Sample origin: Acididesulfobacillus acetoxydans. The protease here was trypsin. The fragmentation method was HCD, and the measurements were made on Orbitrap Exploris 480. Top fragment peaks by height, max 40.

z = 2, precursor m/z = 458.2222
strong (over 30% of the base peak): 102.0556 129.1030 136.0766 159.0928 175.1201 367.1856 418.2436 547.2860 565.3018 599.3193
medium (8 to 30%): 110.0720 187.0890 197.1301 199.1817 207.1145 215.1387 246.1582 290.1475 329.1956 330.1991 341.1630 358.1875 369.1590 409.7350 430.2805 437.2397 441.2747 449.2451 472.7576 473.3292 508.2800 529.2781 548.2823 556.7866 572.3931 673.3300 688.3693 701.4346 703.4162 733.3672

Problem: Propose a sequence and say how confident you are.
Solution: [Gln->pyro-Glu]-QAWEKDR 99%

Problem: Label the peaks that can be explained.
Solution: 102.06 Imm-E | 159.09 Imm-W | 175.12 y1+ | 290.15 y2+ | 341.16 a3+ | 367.19 y5++ | 369.16 b3+ | 418.24 y3+ | 529.28 y4-H2O+ | 547.29 y4+ | 733.37 y5+
Probable co-eluting peptide: RNSVSEEVGRLK (3+, m/z 458.59): 358.19 b3+ | 572.39 y5+ | 673.33 b6+ | 701.43 y6+